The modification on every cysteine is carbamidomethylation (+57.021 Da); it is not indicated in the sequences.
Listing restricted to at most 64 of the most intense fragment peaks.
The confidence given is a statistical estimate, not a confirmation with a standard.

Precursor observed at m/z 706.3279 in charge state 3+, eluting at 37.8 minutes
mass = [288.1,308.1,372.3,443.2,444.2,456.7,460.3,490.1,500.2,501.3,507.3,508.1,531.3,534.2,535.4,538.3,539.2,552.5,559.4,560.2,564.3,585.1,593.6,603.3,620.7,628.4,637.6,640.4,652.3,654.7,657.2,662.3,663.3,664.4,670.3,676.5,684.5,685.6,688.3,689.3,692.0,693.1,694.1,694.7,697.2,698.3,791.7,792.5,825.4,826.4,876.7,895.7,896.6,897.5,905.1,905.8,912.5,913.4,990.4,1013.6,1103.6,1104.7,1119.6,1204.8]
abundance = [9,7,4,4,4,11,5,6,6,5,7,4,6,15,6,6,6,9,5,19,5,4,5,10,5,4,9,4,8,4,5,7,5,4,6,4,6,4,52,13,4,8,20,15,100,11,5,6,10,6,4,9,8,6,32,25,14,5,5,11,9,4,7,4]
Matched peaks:
m/z 534.2: y4
m/z 697.2: y5
m/z 825.4: y6
m/z 912.5: y7
m/z 456.7: y7 2+
m/z 1013.6: y8
m/z 876.7: y15 2+
m/z 905.1: y16 2+
m/z 308.1: b2
m/z 693.1: b6
m/z 990.4: b9
m/z 1103.6: b10
m/z 552.5: b10 2+
m/z 1204.8: b11
m/z 603.3: b11 2+
m/z 905.8: b16 2+
m/z 288.1: y2-H2O
m/z 637.6: b12-H2O 2+
m/z 535.4: y4 13C
m/z 698.3: y5 13C
m/z 826.4: y6 13C
m/z 913.4: y7 13C
m/z 1104.7: b10 13C
Possible sequences: {"FCGAEKPEAITSQYNNMR at M+1": "99%"}
Mods: only the fixed ones | Formula: C89H138N26O30S2 | Calculated mass: 2114.9514 Da | Share of listed intensity explained: 51% | Order not fixed by the main ion series: F1-C2, A4-K6, P7-A9, M17-R18

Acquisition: Experimental condition: organism: Grouper iridovirus; grouper (host cells); strain: grouper kidney (GK) cell line; material: culture supernatant (secretome); treatment: Grouper iridovirus infection; dose: MOI 0.1; time: 24 hours post infection; extract: 0.1 µm filtered, 3 kDa concentrated supernatant proteins. Cleaved with trypsin. MS/MS on LTQ Orbitrap Velos, fragmentation by CID. Fragments were measured at unit resolution, so match them within 0.5 m/z.